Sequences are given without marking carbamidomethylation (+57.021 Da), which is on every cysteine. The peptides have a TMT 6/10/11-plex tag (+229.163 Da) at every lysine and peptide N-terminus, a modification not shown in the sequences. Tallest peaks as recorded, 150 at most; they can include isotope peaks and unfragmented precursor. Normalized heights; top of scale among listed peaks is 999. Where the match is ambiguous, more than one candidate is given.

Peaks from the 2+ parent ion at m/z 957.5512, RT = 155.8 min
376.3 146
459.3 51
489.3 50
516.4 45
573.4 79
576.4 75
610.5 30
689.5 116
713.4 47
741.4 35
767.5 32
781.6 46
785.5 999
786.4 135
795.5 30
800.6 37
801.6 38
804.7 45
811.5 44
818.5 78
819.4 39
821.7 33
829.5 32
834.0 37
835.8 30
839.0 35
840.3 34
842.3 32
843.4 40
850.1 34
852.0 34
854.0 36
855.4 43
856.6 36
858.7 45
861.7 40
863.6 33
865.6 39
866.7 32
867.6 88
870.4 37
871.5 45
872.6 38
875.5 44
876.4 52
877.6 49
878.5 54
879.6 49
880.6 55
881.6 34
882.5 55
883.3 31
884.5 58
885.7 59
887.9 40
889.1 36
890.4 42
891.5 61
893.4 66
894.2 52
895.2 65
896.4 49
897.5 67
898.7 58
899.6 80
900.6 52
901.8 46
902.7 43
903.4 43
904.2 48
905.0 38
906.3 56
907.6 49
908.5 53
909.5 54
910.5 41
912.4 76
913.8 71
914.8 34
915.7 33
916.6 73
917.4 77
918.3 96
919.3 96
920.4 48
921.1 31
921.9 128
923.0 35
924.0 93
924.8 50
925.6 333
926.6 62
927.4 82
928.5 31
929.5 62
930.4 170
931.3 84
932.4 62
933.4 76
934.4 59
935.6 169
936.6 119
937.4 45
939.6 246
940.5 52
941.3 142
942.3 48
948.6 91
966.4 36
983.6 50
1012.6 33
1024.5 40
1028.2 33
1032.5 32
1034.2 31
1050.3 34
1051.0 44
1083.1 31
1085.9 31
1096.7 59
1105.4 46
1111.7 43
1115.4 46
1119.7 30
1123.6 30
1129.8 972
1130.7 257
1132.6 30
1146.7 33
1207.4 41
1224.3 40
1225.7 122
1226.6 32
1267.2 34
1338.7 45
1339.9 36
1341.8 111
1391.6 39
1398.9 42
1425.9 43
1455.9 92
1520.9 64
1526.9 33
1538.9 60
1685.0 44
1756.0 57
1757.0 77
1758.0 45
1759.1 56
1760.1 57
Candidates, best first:
1. GTAGGPDPTIELSLK | 99%
Modifications: only the fixed ones
Elemental formula: C79[13C]8H146N18[15N]2O27
Monoisotopic mass: 1913.0875 Da
Explained intensity: 38%
Protein match: Protocadherin-15 (Pcdh15, Q99PJ1)
Residues: 69-83
Measured neutral mass: 1913.088 Da
Annotation:
m/z 785.5: b7
m/z 1129.8: y8
m/z 1130.7: y8 iso1
m/z 376.3: y1
m/z 786.4: b7 iso1
m/z 1225.7: b11
m/z 689.5: y4
m/z 1341.8: y10
m/z 1455.9: y12
m/z 948.6: prec-H2O^2
m/z 573.4: b5
m/z 818.5: y5
m/z 576.4: y3
m/z 1520.9: b14-H2O
m/z 1538.9: b14
m/z 1096.7: b10
m/z 882.5: b8
m/z 459.3: b3
m/z 983.6: b9
m/z 489.3: y2
m/z 1338.7: b12
m/z 516.4: b4
m/z 1111.7: y8-H2O
m/z 1425.9: b13
m/z 1398.9: y11
m/z 819.4: y5 iso1
m/z 1339.9: b12 iso1
m/z 1526.9: y13
m/z 767.5: b7-H2O
m/z 1226.6: b11 iso1
m/z 883.3: b8 iso1

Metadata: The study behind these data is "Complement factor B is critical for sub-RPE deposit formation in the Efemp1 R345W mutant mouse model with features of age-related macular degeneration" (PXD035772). Taxon: Mus musculus. For digestion, trypsin was used. Data were collected with CID fragmentation on Orbitrap Fusion Lumos. Fragments were measured at unit resolution, so match them within 0.5 m/z.